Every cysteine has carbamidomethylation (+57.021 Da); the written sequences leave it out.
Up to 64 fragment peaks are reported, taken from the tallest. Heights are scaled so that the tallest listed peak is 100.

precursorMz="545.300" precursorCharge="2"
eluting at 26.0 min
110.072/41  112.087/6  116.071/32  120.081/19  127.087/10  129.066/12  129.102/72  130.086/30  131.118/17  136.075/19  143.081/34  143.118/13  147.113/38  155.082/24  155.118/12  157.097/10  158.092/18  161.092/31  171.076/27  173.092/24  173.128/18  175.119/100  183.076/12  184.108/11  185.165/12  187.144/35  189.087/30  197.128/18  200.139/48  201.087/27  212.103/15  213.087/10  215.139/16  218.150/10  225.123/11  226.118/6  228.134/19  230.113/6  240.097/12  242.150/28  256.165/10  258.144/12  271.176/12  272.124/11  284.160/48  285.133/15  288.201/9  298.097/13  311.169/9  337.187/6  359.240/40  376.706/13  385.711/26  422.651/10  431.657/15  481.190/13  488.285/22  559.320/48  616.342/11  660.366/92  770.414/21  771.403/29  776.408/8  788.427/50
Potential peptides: {"STIQTAEALR": "99%"}
Modified residues: none
Calculated mass: 1088.5826 Da
Explained intensity: 56%
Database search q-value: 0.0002
Source protein: 6-phosphofructo-2-kinase/fructose-2,6-bisphosphatase 3 (PFKFB3, Q16875)
Protein positions: 303-312
Species: Homo sapiens
Fragment ions: 112.087 -> Imm-R-NH3; 155.082 -> internal TA-H2O; 158.092 -> y1-NH3; 161.092 -> a2; 171.076 -> b2-H2O; 173.092 -> internal TA; 175.119 -> y1; 183.076 -> internal AE-H2O; 187.144 -> internal TI-CO; 189.087 -> b2; 197.128 -> internal TI-H2O; 201.087 -> internal AE; 212.103 -> internal QT-H2O; 215.139 -> internal TI; 230.113 -> internal QT; 242.150 -> internal IQ; 271.176 -> y2-NH3; 272.124 -> internal AEA; 284.160 -> b3-H2O; 288.201 -> y2; 359.240 -> y3; 385.711 -> y7-H2O²⁺; 488.285 -> y4; 559.320 -> y5; 660.366 -> y6; 770.414 -> y7-H2O; 771.403 -> y7-NH3; 788.427 -> y7

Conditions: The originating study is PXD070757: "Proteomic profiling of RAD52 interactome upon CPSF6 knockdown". The origin of the sample is Homo sapiens. Digest: trypsin. Tandem mass spectra were obtained on Q Exactive by means of HCD fragmentation.